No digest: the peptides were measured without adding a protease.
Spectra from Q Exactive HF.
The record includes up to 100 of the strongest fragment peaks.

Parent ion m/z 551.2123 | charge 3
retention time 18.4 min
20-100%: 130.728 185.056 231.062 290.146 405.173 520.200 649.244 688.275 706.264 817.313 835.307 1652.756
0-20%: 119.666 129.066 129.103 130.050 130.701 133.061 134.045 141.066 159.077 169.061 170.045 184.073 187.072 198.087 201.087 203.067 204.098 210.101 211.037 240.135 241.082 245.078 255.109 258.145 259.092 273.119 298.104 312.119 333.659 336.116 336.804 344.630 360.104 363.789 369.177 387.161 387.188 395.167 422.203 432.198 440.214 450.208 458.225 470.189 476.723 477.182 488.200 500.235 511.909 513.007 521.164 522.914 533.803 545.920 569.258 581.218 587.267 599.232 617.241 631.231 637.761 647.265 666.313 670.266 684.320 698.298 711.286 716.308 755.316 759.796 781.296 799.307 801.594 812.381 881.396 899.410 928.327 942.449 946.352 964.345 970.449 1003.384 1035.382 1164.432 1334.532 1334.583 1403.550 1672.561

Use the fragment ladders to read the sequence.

The neutral mass calculated from the precursor m/z 551.2123 and charge 3+ is 1650.615 Da.

The y ladder begins at 19.018 (water plus a proton) and is read from the C-terminus:
y1 134.045: +115.027 = D
y2 290.146: +156.101 = R
y3 405.173: +115.027 = D
y4 520.200: +115.027 = D
y5 649.244: +129.044 = E
y6 706.264: +57.020 = G
y7 835.307: +129.043 = E
y8 964.345: +129.038 = E
y9 1035.382: +71.037 = A
y10 1164.432: +129.050 = E
From the last y ion up to MH+: 487.19 = an unassigned stretch

b ladder (N-terminus first), start = proton (1.007):
b2 231.062: +230.055 = tentatively D + D
b3 360.104: +129.042 = E
b4 488.200: +128.096 = K
b5 617.241: +129.041 = E
b6 688.275: +71.034 = A
b(n) 1003.384: +315.109 = a gap that may be E + W (this step gives no order)

What the steps support is {230.055}EKEAEEGEDDRD; they leave the rest open.

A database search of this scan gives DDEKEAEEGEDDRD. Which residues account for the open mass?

230.055 Da is DD, whose residues add up to 230.054.
Calculated mass 1650.613 Da; observed 1650.615 Da.

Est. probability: 99%
Interpreted peaks: 706.264 is y(6) | 520.200 is y(4) | 405.173 is y(3) | 835.307 is y(7) | 231.062 is b(2) | 649.244 is y(5) | 290.146 is y(2) | 688.275 is b(6) | 203.067 is a(2) | 1403.550 is y(12)-H2O | 187.072 is internal EG | 159.077 is internal EG-CO | 799.307 is b(7)-H2O | 631.231 is y(5)-H2O | 617.241 is b(5) | 240.135 is internal EK-H2O | 599.232 is b(5)-H2O | 458.225 is internal EKEA | 241.082 is internal EE-H2O | 169.061 is internal EG-H2O | 360.104 is b(3) | 1003.384 is b(9) | 134.045 is y(1) | 201.087 is internal EA | 258.145 is internal EK | 387.188 is internal EKE | 670.266 is b(6)-H2O | 259.092 is internal EE | 470.189 is b(4)-H2O | 711.286 is y(12) 2+ | 964.345 is y(8) | 387.161 is y(3)-H2O | 488.200 is b(4) | 637.761 is y(11)-H2O 2+ | 1164.432 is y(10) | 273.119 is y(2)-NH3 | 1035.382 is y(9) | 759.796 is b(13) 2+ | 369.177 is internal EKE-H2O | 344.630 is y(6)-H2O 2+ | 245.078 is internal DE